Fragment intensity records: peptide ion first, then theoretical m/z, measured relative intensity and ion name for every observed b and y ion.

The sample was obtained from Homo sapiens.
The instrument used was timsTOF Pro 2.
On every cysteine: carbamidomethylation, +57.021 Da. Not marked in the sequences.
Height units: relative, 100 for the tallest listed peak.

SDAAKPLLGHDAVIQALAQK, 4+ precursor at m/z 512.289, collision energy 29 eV
#1 pk 588.804 100 [b_12^2+]
#2 pk 638.338 74 [b_13^2+]
#3 pk 345.140 72 [b_4]
#4 pk 597.336 66 [y_11^2+]
#5 pk 275.171 58 [y_2]
#6 pk 459.293 53 [y_4]
#7 pk 274.103 50 [b_3]
#8 pk 553.285 49 [b_11^2+]
#9 pk 787.457 41 [y_15^2+]
#10 pk 530.330 38 [y_5]
#11 pk 694.880 38 [b_14^2+]
#12 pk 570.288 37 [b_6]
#13 pk 682.388 36 [y_13^2+]
#14 pk 658.388 34 [y_6]
#15 pk 683.372 26 [b_7]
#16 pk 473.235 19 [b_5]

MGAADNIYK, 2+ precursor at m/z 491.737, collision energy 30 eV
#1 pk 652.330 100 [y_5]
#2 pk 310.176 90 [y_2]
#3 pk 260.106 87 [b_3]
#4 pk 673.297 87 [b_7]
#5 pk 851.426 55 [y_8]
#6 pk 723.367 52 [y_6]
#7 pk 794.404 39 [y_7]
#8 pk 423.260 12 [y_3]

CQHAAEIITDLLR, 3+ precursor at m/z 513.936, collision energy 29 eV
#1 pk 697.272 100 [b_6]
#2 pk 617.362 93 [y_5]
#3 pk 568.230 72 [b_5]
#4 pk 288.203 62 [y_2]
#5 pk 516.314 50 [y_4]
#6 pk 401.287 49 [y_3]
#7 pk 497.193 47 [b_4]
#8 pk 810.356 36 [b_7]
#9 pk 923.440 24 [b_8]
#10 pk 730.446 21 [y_6]

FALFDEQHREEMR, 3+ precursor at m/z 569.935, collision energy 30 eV
#1 pk 745.346 100 [y_11^2+]
#2 pk 557.757 99 [y_8^2+]
#3 pk 615.270 94 [y_9^2+]
#4 pk 306.159 83 [y_2]
#5 pk 688.804 83 [y_10^2+]
#6 pk 780.865 78 [y_12^2+]

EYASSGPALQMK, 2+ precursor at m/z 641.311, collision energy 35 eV
#1 pk 744.407 100 [y_7]
#2 pk 989.508 99 [y_10]
#3 pk 293.113 85 [b_2]
#4 pk 590.333 70 [y_5]
#5 pk 1004.468 66 [b_10]
#6 pk 831.439 66 [y_8]
#7 pk 364.150 61 [b_3]
#8 pk 519.296 45 [y_4]
#9 pk 918.471 37 [y_9]

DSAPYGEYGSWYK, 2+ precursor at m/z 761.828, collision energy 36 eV
#1 pk 583.287 100 [y_4]
#2 pk 803.372 94 [y_6]
#3 pk 1249.552 90 [y_10]
#4 pk 496.255 89 [y_3]
#5 pk 1152.500 77 [y_9]
#6 pk 940.368 73 [b_9]
#7 pk 640.309 71 [y_5]
#8 pk 989.436 69 [y_8]

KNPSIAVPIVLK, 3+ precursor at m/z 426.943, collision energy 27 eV
#1 pk 569.402 100 [y_5]
#2 pk 540.314 40 [b_5]
#3 pk 359.265 28 [y_3]
#4 pk 611.351 25 [b_6]
#5 pk 285.205 24 [y_5^2+]
#6 pk 427.230 19 [b_4]
#7 pk 470.315 19 [y_9^2+]
#8 pk 739.508 19 [y_7]
#9 pk 260.197 19 [y_2]
#10 pk 472.349 17 [y_4]
#11 pk 668.471 15 [y_6]
#12 pk 710.420 13 [b_7]

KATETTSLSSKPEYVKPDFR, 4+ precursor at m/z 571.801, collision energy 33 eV
#1 pk 534.267 100 [y_4]
#2 pk 322.187 39 [y_2]
#3 pk 761.430 21 [y_6]
#4 pk 726.878 17 [y_12^2+]
#5 pk 639.846 16 [y_10^2+]
#6 pk 719.357 16 [b_7]
#7 pk 1150.589 15 [y_9]
#8 pk 632.325 15 [b_6]
#9 pk 662.362 14 [y_5]
#10 pk 783.420 13 [y_13^2+]
#11 pk 437.214 13 [y_3]
#12 pk 924.491 11 [b_17^2+]
#13 pk 575.798 11 [y_9^2+]
#14 pk 527.272 11 [y_8^2+]
#15 pk 683.362 10 [y_11^2+]
#16 pk 462.751 10 [y_7^2+]
#17 pk 762.383 10 [b_14^2+]
#18 pk 826.936 10 [y_14^2+]
#19 pk 877.460 9 [y_15^2+]
#20 pk 680.851 8 [b_13^2+]
#21 pk 832.441 8 [b_8]
#22 pk 811.917 8 [b_15^2+]
#23 pk 927.983 8 [y_16^2+]
#24 pk 1006.505 8 [b_10]
#25 pk 567.804 7 [b_11^2+]
#26 pk 1053.536 7 [y_8]
#27 pk 919.473 7 [b_9]
#28 pk 1134.600 6 [b_11]
#29 pk 1365.716 5 [y_11]
#30 pk 992.505 5 [y_17^2+]
#31 pk 924.494 4 [y_7]
#32 pk 616.330 4 [b_12^2+]
#33 pk 430.230 3 [b_4]
#34 pk 531.277 3 [b_5]
#35 pk 1055.539 1 [b_19^2+]

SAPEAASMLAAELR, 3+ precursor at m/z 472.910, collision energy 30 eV
#1 pk 559.320 100 [y_5]
#2 pk 417.246 61 [y_3]
#3 pk 614.278 39 [b_7]
#4 pk 488.283 39 [y_4]
#5 pk 803.444 39 [y_7]
#6 pk 890.476 38 [y_8]
#7 pk 961.514 37 [y_9]
#8 pk 745.319 36 [b_8]
#9 pk 1032.551 25 [y_10]
#10 pk 672.404 22 [y_6]
#11 pk 581.300 17 [y_11^2+]
#12 pk 456.209 8 [b_5]

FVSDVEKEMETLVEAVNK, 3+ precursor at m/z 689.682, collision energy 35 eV
#1 pk 960.967 100 [b_17^2+]
#2 pk 659.372 97 [y_6]
#3 pk 631.818 88 [y_11^2+]
#4 pk 548.271 77 [b_5]
#5 pk 247.144 70 [b_2]
#6 pk 597.771 54 [b_10^2+]
#7 pk 772.456 48 [y_7]
#8 pk 560.304 46 [y_5]
#9 pk 360.224 40 [y_3]
#10 pk 1002.547 36 [y_9]
#11 pk 910.951 31 [y_16^2+]
#12 pk 873.504 30 [y_8]